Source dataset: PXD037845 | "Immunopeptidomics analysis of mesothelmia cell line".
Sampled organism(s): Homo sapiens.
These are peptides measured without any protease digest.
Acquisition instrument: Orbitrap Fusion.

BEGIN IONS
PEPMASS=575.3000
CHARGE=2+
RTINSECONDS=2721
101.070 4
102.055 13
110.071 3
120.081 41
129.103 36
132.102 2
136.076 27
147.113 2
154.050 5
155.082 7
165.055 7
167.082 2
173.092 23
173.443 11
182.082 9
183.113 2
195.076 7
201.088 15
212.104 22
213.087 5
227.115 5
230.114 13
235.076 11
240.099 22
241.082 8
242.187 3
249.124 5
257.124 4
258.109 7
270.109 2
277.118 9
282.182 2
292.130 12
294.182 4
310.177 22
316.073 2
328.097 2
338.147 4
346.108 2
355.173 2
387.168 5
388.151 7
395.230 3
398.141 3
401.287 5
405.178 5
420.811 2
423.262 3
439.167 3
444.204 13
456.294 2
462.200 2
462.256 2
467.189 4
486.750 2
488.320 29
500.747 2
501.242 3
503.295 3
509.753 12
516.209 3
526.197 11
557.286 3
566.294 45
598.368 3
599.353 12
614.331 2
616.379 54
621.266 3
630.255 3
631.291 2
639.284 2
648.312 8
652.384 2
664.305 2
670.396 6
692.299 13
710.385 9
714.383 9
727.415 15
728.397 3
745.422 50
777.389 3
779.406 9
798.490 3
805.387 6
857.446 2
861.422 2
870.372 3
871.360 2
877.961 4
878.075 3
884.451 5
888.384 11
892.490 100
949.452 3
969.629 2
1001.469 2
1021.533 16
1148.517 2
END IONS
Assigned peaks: 892.49: y7; 616.38: y5; 745.42: y6; 566.29: parent-18(2+); 120.08: imm F; 488.32: y4; 240.10: b2-18; 1021.53: y8; 727.42: y6-18; 102.06: imm E; 230.11: a2; 444.20: b7-18(2+); 509.75: b8(2+); 599.35: y5-17; 888.38: b7-17; 277.12: internal-EF; 241.08: b2-17; 258.11: b2; 388.15: b3-17; 387.17: b3-18; 401.29: y3; 405.18: b3; 249.12: internal-EF-28; 101.07: a1; 598.37: y5-18; 728.40: y6-17; 516.21: b4-18; 501.24: b8-17(2+); 1001.47: b8-17; 500.75: b8-18(2+); 132.10: y1
Candidates, best first:
1) QEFEQSRII (99%)
Formula: C50H80N14O17
Share of listed intensity explained: 56%
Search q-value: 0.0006
Species: Homo sapiens
Measured neutral mass: 1148.585 Da